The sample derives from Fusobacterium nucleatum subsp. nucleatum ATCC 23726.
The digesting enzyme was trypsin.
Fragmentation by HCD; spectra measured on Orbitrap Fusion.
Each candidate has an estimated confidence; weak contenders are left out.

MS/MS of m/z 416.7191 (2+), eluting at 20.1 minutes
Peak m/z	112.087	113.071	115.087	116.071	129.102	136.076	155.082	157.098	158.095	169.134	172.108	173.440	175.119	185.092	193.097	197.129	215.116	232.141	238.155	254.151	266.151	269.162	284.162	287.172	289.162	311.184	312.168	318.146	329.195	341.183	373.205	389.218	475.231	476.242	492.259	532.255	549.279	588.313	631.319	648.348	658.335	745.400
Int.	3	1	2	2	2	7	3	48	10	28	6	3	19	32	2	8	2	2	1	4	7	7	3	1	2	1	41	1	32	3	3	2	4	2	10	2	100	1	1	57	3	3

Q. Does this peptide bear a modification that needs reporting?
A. Modifications to report: none.

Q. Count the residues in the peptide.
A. Residue count: 8.

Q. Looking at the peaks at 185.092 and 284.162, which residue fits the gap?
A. Between the peaks lies a gap of 99.070, matching valine (V), for which the residue mass is 99.068.

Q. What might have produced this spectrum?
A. SPVGYPGR
Probability correct: 0.99

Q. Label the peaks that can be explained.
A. 175.119 (y1); 232.141 (y2); 329.195 (y3); 492.259 (y4); 549.279 (y5); 648.348 (y6); 745.400 (y7); 373.205 (y7(2+)); 185.092 (b2); 284.162 (b3); 341.183 (b4); 158.095 (y1-NH3); 215.116 (y2-NH3); 311.184 (y3-H2O); 312.168 (y3-NH3); 475.231 (y4-NH3); 532.255 (y5-NH3); 631.319 (y6-NH3); 266.151 (b3-H2O); 157.098 (a2); 155.082 (internal-PG); 169.134 (internal-PV-CO); 197.129 (internal-PV); 254.151 (internal-PVG); 318.146 (internal-GYP); 112.087 (immonium R-NH3); 136.076 (immonium Y)

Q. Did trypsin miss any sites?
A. None were missed.

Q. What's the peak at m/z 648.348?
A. The signal at m/z 648.348 is annotated y6: the last 6 residues (VGYPGR), charge 1+.

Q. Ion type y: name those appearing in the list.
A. y1, y2, y3, y4, y5, y6 and y7.

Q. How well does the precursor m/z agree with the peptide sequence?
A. The m/z calculates to 416.7192, so the error is -0.3 ppm.